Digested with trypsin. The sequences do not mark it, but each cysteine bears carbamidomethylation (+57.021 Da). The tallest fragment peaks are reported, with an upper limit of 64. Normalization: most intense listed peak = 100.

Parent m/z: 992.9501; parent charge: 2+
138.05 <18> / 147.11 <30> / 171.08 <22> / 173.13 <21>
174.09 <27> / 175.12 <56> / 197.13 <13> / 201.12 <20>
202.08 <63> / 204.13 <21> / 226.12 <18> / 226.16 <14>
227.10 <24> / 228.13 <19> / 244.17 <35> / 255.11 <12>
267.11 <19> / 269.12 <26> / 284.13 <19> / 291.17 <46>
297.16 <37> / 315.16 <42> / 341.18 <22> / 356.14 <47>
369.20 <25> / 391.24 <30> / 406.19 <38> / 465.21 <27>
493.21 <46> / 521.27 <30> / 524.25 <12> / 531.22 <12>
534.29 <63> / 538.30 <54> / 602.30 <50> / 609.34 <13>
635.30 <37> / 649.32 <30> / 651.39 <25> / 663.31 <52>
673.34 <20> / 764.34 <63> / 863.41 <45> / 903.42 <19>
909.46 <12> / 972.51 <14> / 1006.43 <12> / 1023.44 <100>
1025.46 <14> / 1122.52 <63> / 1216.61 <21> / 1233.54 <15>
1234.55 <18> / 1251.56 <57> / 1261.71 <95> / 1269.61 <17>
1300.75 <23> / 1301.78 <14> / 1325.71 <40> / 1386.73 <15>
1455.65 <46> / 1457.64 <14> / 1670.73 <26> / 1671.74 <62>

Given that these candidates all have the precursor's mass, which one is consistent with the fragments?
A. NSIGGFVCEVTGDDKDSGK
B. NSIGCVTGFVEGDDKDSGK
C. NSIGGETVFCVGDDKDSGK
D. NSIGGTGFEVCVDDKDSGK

Option D. b and y ion matches: 10 for A, 10 for B, 10 for C and 15 for D.

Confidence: 0.99
Fragment assignments: 1023.44 (y9), 764.34 (y7), 202.08 (b2), 534.29 (y5), 1122.52 (y10), 1251.56 (y11), 291.17 (y3), 1455.65 (y13), 863.41 (y8), 315.16 (b3), 406.19 (y4), 297.16 (b3-H2O), 649.32 (y6), 147.11 (y1), 174.09 (a2), 1670.73 (y16), 204.13 (y2), 173.13 (int(SI-CO)), 201.12 (int(SI)), 228.13 (int(IGG)), 1234.55 (y11-NH3), 1233.54 (y11-H2O), 1006.43 (y9-NH3)